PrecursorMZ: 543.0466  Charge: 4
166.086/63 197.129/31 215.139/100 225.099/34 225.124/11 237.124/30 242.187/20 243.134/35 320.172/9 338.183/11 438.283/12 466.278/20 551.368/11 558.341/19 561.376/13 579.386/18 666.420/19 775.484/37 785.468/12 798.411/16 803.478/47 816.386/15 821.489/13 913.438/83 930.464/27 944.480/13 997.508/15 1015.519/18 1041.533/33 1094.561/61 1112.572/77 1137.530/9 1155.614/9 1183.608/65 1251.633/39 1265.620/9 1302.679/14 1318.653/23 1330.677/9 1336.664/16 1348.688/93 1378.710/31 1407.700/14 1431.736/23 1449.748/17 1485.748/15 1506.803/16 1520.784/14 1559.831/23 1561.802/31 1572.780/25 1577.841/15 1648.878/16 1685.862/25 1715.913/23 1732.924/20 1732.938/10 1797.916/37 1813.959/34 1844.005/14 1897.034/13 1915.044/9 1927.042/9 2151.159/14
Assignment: ELIKISHPSQRESLDKAAF [99%]
Formula: C96H157N27O30; Precursor mass error: -0.8 ppm; Share of listed intensity explained: 41%; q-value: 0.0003; Organism: Caenorhabditis elegans; Neutral mass: 2168.157 Da; Residues whose order the peaks leave open: E1-L2, S9-A17
Fragment ions: y1 (166.09) | a2 (215.14) | b2-H2O (225.12) | y2 (237.12) | b2 (243.13) | ISH-H2O internal (320.17) | ISH internal (338.18) | KISH internal (466.28) | b5-H2O (579.39) | b6-H2O (666.42) | b7-H2O (803.48) | b7 (821.49) | y11 (1251.63) | y12-H2O (1330.68) | y12 (1348.69) | y13 (1485.75) | y14 (1572.78) | y15 (1685.86) | b15-H2O (1715.91) | y16 (1813.96) | b16-H2O (1844.01) | b17-H2O (1915.04) | y17 (1927.04)

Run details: Species sampled: Caenorhabditis elegans. Sample conditions: strain: syp-4::ha(ie29); gfp::cosa-1(meIs8); genotype: HA-tagged SYP-4, GFP-tagged COSA-1; material: meiotic nuclei from germline; time: young adult (48 hours after L1); medium: peptone-enriched nematode growth medium with E. coli OP50; treatment: bait: anti-HA antibody (SYP-4::HA); extract: anti-HA immunoprecipitation, in-gel digestion. Digestion of the proteins employed chymotrypsin.